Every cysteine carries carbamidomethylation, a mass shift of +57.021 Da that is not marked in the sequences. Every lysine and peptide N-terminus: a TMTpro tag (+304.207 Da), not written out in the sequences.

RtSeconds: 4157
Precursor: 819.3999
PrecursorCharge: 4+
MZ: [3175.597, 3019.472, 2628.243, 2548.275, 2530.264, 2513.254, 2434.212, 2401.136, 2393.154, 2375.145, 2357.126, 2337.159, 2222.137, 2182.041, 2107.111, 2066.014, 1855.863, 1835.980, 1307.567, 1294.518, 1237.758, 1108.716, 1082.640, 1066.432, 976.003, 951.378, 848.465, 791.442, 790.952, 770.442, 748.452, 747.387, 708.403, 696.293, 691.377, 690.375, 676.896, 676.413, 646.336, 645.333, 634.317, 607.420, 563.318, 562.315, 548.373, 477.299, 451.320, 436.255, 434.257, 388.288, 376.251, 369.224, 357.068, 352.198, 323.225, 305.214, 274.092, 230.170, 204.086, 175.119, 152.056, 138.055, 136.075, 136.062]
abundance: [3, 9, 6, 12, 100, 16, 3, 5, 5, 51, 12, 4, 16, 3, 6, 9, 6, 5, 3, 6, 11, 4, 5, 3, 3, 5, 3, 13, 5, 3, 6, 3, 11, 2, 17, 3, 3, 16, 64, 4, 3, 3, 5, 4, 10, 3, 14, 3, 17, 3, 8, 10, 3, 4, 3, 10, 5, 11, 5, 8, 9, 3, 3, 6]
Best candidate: EPDPPDDRDAS(+79.97)DVEDEKPPLPPR [near certain]
Formula: C125[13C]14H219N32[15N]4O52P | Precursor mass error: +0.5 ppm | Bonds covered: 10 of 22 | Neutral mass: 3273.570 Da | Stretches of unproven order: P2-D3, P4-S11, V13-E14, P18-L20
Peaks accounted for:
ion	m/z
b3	646.34
b1	434.26
y6	676.41
y17-98	2222.14
y8	1237.76
y3	369.22
whole tag	305.21
y1	175.12
y16-98	2107.11
y11^2	790.95
y14-98	1835.98
y18-98	2337.16
y3-17	352.20
y7	1108.72
y19-98	2434.21
y12^2	848.47
y15-98^2	976.00
y9^2	676.90
internal-PPDDRD	696.29

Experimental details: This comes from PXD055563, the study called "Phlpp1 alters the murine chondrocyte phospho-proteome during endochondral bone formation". The sample analysed here came from Mus musculus. The proteins had been digested by trypsin. Measurements were performed with Orbitrap Fusion Lumos as the instrument.